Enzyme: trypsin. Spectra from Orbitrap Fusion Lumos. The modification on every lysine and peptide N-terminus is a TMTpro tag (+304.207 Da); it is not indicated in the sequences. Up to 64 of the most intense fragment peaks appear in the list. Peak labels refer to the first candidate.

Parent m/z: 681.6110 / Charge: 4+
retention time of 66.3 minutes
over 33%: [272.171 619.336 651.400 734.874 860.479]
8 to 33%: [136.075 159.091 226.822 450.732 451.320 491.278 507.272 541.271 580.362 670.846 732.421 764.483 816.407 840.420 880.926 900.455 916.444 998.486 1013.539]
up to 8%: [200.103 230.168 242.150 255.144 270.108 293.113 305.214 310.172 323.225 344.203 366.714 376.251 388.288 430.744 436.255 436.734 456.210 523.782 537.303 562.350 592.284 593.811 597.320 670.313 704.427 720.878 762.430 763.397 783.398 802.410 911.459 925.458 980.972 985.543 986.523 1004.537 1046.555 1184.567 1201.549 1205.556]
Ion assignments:
451.320,y1 +K
580.362,y2 +E
651.400,y3 +A
764.483,y4 +L
436.255,b1 +M
537.303,b2 +T
763.397,b4 +PE
900.455,b5 +H
450.732,b5^2+
1013.539,b6 +L
507.272,b6^2+
670.846,b9^2+ +PTE
734.874,b10^2+ +Q
816.407,b11^2+ +Y
880.926,b12^2+ +E
916.444,b13^2+ +A
562.350,y2-H2O
619.336,y8-H2O^2+
597.320,b8-H2O^2+
985.543,a6
200.103,internal AQ
242.150,internal QL
293.113,internal YE
456.210,internal PTEQ
136.075,imm(Y)
305.214,intact tag
Peptide: MTPEHLPTEQYEAQLAEK
Probability: 99%
PTMs: only the fixed ones; Theoretical neutral mass: 2722.4133 Da; Precursor error: +0.6 ppm; Bonds covered: 14 of 17; Residues whose order the peaks leave open: P3-E4, P7-E9